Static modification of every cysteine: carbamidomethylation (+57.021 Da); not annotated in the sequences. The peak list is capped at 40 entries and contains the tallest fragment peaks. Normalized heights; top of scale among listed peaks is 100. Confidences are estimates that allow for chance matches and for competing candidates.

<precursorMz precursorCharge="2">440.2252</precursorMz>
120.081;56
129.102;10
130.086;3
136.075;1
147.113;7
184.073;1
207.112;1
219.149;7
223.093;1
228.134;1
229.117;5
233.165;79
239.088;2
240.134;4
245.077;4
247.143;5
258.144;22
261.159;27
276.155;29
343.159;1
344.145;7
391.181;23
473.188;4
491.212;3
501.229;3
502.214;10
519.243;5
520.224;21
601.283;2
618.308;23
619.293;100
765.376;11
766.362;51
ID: LFVQ[+0.9840]DEK (confidence 99%)
PTMs: deamidation on Q4
Matched intensity: 90%
Bond coverage: 6 of 6
Assignments: immonium F 120.081 | y1-H2O 129.102 | y1-NH3 130.086 | y1 147.113 | internal FV-CO 219.149 | internal VQ[+0.9840] 229.117 | a2 233.165 | internal Q[+0.9840]D 245.077 | internal FV 247.143 | y2-H2O 258.144 | b2 261.159 | y2 276.155 | internal VQ[+0.9840]D 344.145 | y3 391.181 | internal VQ[+0.9840]DE 473.188 | internal FVQ[+0.9840]D 491.212 | y4-H2O 502.214 | y4 520.224 | y5-H2O 601.283 | y5 619.293 | y6 766.362

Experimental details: Species: Homo sapiens. The digesting enzyme was trypsin. Fragment ions were generated by HCD.